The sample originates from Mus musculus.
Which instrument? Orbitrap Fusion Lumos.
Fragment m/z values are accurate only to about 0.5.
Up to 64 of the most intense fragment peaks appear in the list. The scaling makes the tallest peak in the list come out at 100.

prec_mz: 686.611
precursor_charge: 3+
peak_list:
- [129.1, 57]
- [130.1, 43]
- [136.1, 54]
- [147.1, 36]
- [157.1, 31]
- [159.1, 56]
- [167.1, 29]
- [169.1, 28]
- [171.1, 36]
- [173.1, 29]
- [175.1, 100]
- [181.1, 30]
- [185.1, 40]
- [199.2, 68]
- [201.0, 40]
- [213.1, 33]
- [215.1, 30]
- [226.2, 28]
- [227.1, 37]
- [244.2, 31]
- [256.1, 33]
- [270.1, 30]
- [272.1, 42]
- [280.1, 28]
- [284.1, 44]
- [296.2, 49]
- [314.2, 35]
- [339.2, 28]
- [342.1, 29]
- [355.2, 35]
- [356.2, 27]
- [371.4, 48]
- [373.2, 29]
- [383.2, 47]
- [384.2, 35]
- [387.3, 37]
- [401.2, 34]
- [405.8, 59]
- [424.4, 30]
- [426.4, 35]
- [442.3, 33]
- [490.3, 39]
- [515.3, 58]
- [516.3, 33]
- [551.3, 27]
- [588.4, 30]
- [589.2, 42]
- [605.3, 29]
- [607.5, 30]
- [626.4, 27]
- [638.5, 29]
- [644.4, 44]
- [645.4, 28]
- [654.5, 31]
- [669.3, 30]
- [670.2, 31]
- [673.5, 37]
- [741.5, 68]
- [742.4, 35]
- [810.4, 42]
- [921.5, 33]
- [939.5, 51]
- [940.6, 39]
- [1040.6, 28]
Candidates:
- ESDSAEGDETES[Phospho]PEQLVR	98%
Modified residues: phosphorylation on S12 | Chemical formula: C78H125N22O41P | Share of listed intensity explained: 26% | Source protein: DENN domain-containing protein 1A (Dennd1a, Q8K382) | Residues: 535-552 | Order taken from the database: E1-S2, D3-A5, E6-S12, L16-V17
Peak annotations:
ion	m/z
y1	175.1
y3	387.3
b4-H2O	401.2
b5	490.3
y4	515.3
y5-H2O	626.4
y5	644.4
y6	741.5
y6 isotope	742.4
y7-H3PO4	810.4
y16++	921.5
y8-H3PO4	939.5
y8-H3PO4 isotope	940.6
y9-H3PO4	1040.6